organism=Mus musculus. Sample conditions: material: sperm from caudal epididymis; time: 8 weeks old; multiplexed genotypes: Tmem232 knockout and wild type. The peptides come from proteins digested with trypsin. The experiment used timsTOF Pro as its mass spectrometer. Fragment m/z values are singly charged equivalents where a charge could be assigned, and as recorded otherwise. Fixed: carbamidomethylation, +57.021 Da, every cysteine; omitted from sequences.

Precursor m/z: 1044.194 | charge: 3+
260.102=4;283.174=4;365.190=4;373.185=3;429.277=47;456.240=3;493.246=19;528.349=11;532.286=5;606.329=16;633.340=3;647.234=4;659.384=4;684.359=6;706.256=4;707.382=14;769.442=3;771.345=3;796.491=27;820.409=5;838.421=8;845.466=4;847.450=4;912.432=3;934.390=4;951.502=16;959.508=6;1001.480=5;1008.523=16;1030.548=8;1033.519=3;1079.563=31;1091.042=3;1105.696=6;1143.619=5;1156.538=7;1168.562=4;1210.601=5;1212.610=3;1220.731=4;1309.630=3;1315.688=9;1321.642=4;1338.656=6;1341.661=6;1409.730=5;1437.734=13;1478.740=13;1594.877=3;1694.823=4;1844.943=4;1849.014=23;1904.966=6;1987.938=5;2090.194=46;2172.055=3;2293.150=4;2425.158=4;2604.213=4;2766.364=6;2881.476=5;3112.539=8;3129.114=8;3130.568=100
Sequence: GGHLQLTMLGAMQVSQYGDLANWMVPGKK (very high, 99%)
Chemical formula: C138H220N38O39S3; Share of listed intensity explained: 63%; Bond coverage: 20 of 28; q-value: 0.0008; Observed mass: 3129.560 Da; Order taken from the database: G1-L4, S15-Q16, G18-D19, P26-K29
Identified fragments: 283.174 is int. PGK; 365.190 is b4; 429.277 is y4; 493.246 is b5; 528.349 is y5; 606.329 is b6; 659.384 is y6; 707.382 is b7; 820.409 is b8-H2O; 838.421 is b8; 845.466 is y7; 951.502 is b9; 959.508 is y8; 1008.523 is b10; 1030.548 is y9; 1079.563 is b11; 1143.619 is y10; 1210.601 is b12; 1212.610 is y22^2; 1315.688 is y12; 1321.642 is b13-NH3; 1338.656 is b13; 1409.730 is a14; 1437.734 is b14; 1478.740 is y13; 1987.938 is b19; 2172.055 is b21; 2293.150 is y21; 2766.364 is y25; 3130.568 is precursor